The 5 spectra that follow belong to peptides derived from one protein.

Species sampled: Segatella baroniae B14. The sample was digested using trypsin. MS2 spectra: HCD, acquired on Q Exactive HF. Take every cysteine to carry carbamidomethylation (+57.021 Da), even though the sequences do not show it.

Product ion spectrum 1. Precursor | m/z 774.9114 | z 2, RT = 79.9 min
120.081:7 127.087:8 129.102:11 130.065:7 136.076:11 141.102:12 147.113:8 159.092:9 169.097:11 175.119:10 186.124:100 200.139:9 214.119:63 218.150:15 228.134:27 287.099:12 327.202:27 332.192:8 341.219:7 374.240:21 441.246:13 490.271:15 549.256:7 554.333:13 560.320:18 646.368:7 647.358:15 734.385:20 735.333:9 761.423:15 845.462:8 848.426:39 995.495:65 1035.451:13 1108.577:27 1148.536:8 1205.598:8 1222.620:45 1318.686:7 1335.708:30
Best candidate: NVLNLFNSSWGVAK, probability 99%
Explained peaks:
120.081 7 F immonium
127.087 8 none
129.102 11 y1-H2O
130.065 7 none
136.076 11 none
141.102 12 none
147.113 8 y1
159.092 9 W immonium
169.097 11 none
175.119 10 none
186.124 100 a2
200.139 9 y2-H2O
214.119 63 b2
218.150 15 y2
228.134 27 internal-LN
287.099 12 none
327.202 27 b3
332.192 8 none
341.219 7 internal-LNL
374.240 21 y4
441.246 13 b4
490.271 15 none
549.256 7 none
554.333 13 b5
560.320 18 y5
646.368 7 none
647.358 15 y6
734.385 20 y7
735.333 9 none
761.423 15 none
845.462 8 none
848.426 39 y8
995.495 65 y9
1035.451 13 none
1108.577 27 y10
1148.536 8 none
1205.598 8 y11-NH3
1222.620 45 y11
1318.686 7 y12-NH3
1335.708 30 y12

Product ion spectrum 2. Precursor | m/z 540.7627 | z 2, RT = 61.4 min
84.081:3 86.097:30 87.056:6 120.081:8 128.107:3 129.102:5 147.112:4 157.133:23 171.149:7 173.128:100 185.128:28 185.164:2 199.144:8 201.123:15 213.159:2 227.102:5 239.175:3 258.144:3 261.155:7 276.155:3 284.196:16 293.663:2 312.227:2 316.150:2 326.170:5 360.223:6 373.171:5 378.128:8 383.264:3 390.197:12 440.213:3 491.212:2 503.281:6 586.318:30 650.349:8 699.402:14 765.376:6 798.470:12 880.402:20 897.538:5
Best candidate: SLDDFLNEK, probability 99%
Explained peaks:
84.081 3 K-NH3 immonium
86.097 30 L/I immonium
87.056 6 N immonium
120.081 8 F immonium
128.107 3 none
129.102 5 y1-H2O
147.112 4 y1
157.133 23 none
171.149 7 none
173.128 100 a2
185.128 28 none
185.164 2 none
199.144 8 none
201.123 15 b2
213.159 2 none
227.102 5 none
239.175 3 none
258.144 3 y2-H2O
261.155 7 none
276.155 3 y2
284.196 16 none
293.663 2 none
312.227 2 none
316.150 2 b3
326.170 5 none
360.223 6 none
373.171 5 y3-NH3
378.128 8 internal-DDF
383.264 3 none
390.197 12 y3
440.213 3 none
491.212 2 internal-LDDF
503.281 6 y4
586.318 30 none
650.349 8 y5
699.402 14 none
765.376 6 y6
798.470 12 none
880.402 20 y7
897.538 5 none
Probably mixed in: ALVVLPEVNK (2+, m/z 541.33): 185.128 b2, 261.155 y2, 284.196 b3, 360.223 y3, 383.264 b4, 586.318 y5, 699.402 y6, 798.470 y7, 897.538 y8

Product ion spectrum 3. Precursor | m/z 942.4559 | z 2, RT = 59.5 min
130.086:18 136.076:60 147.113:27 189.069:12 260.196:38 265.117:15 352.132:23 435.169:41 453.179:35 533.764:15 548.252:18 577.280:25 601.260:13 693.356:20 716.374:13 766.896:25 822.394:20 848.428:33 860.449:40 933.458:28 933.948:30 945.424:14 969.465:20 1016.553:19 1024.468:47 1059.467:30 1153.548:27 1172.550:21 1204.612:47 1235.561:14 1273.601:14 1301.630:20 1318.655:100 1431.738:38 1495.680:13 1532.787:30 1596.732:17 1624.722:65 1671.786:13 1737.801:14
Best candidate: GMYTINGMRPGGPYEIK, probability 99%
Explained peaks:
130.086 18 y1-NH3
136.076 60 Y immonium
147.113 27 y1
189.069 12 b2
260.196 38 y2
265.117 15 internal-YT
352.132 23 b3
435.169 41 b4-H2O
453.179 35 b4
533.764 15 none
548.252 18 b5-H2O
577.280 25 none
601.260 13 internal-PGGPYE
693.356 20 none
716.374 13 y13++
766.896 25 y14++
822.394 20 none
848.428 33 y15++
860.449 40 y8
933.458 28 precursor-H2O++
933.948 30 precursor-NH3++
945.424 14 none
969.465 20 none
1016.553 19 y9
1024.468 47 b9
1059.467 30 none
1153.548 27 none
1172.550 21 none
1204.612 47 y11
1235.561 14 b12
1273.601 14 none
1301.630 20 y12-NH3
1318.655 100 y12
1431.738 38 y13
1495.680 13 b14
1532.787 30 y14
1596.732 17 a15
1624.722 65 b15
1671.786 13 none
1737.801 14 b16

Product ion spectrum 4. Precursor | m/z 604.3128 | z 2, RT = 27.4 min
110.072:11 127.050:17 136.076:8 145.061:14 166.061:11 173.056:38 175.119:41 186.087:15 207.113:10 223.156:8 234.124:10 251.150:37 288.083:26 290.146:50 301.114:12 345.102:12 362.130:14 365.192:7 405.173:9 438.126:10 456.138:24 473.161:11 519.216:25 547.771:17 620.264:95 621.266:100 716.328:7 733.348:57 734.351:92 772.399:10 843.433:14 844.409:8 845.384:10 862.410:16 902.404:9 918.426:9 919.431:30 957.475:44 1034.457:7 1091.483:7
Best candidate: LHNAANVTPDR, probability 99%
Explained peaks:
110.072 11 H immonium
127.050 17 none
136.076 8 none
145.061 14 none
166.061 11 none
173.056 38 none
175.119 41 y1
186.087 15 none
207.113 10 none
223.156 8 a2
234.124 10 none
251.150 37 b2
288.083 26 none
290.146 50 y2
301.114 12 none
345.102 12 none
362.130 14 none
365.192 7 b3
405.173 9 none
438.126 10 none
456.138 24 none
473.161 11 none
519.216 25 none
547.771 17 y10++
620.264 95 none
621.266 100 none
716.328 7 none
733.348 57 none
734.351 92 none
772.399 10 y7
843.433 14 y8
844.409 8 none
845.384 10 none
862.410 16 none
902.404 9 none
918.426 9 none
919.431 30 none
957.475 44 y9
1034.457 7 none
1091.483 7 none

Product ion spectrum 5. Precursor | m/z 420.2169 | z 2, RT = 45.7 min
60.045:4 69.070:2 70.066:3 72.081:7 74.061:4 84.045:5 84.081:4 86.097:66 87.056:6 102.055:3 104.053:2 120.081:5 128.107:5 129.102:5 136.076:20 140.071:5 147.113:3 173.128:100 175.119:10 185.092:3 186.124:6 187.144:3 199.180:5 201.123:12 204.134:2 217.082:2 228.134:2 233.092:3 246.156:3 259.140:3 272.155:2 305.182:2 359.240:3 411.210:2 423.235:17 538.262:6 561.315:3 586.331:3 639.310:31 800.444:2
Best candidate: SITDFTR, probability 95%
Explained peaks:
60.045 4 a1
69.070 2 none
70.066 3 none
72.081 7 none
74.061 4 T immonium
84.045 5 none
84.081 4 none
86.097 66 L/I immonium
87.056 6 none
102.055 3 none
104.053 2 none
120.081 5 F immonium
128.107 5 none
129.102 5 none
136.076 20 none
140.071 5 none
147.113 3 none
173.128 100 a2
175.119 10 y1
185.092 3 none
186.124 6 none
187.144 3 none
199.180 5 none
201.123 12 b2
204.134 2 none
217.082 2 internal-TD
228.134 2 none
233.092 3 none
246.156 3 none
259.140 3 y2-NH3
272.155 2 none
305.182 2 none
359.240 3 none
411.210 2 precursor-H2O++
423.235 17 y3
538.262 6 y4
561.315 3 none
586.331 3 none
639.310 31 y5
800.444 2 none

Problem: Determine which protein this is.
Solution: OmpA-related protein (PBR_2166, D8DWT8).

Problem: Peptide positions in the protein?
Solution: GMYTINGMRPGGPYEIK (63-79), SITDFTR (151-157), SLDDFLNEK (532-540), LHNAANVTPDR (877-887), NVLNLFNSSWGVAK (1015-1028).

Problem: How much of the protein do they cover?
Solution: Together they cover 58 out of 1089 residues (5%).